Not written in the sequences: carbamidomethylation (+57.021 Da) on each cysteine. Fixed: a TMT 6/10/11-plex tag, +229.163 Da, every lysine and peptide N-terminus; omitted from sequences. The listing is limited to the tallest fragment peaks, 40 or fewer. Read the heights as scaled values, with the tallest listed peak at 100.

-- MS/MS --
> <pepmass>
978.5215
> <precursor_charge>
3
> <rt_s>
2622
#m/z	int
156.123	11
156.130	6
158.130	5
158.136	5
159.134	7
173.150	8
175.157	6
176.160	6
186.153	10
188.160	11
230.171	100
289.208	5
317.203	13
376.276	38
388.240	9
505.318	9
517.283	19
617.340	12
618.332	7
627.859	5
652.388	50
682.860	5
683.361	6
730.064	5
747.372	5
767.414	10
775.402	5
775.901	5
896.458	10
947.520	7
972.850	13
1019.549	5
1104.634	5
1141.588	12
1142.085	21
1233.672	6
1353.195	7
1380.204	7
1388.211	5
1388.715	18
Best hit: SAETEKEMANMKEDFEK
Confidence: confident, 99%
PTMs: only the fixed ones; Formula: C115[13C]16H213N25[15N]4O41S2; Calculated monoisotopic mass: 2932.5333 Da; Error: +3.2 ppm; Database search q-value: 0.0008; Measured neutral mass: 2932.543 Da
Peak annotations: whole tag 230.171, a1 289.208, b1 317.203, y1 376.276, b2 388.240, y2 505.318, b3 517.283, b7²⁺ 617.340, b4 618.332, y3 652.388, b8²⁺ 682.860, b8²⁺ isotope 683.361, b5 747.372, y4 767.414, b10²⁺ 775.402, b10²⁺ isotope 775.901, y5 896.458, p-NH3³⁺ 972.850, b12²⁺ 1019.549, b6 1104.634, b14²⁺ 1141.588, b14²⁺ isotope 1142.085, b7 1233.672

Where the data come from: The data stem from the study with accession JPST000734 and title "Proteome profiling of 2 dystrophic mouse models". This sample is of Mus musculus origin. Sample details: strain: C57BL/6 background; material: tibialis anterior muscle; health: mixed: healthy and Duchenne muscular dystrophy models; time: 16 weeks of age; multiplexed genotypes: wild type, mdx, mdx52 (3 mice each); fraction: IEF fraction 50. Proteolysis: trypsin. These are HCD spectra acquired on Q Exactive.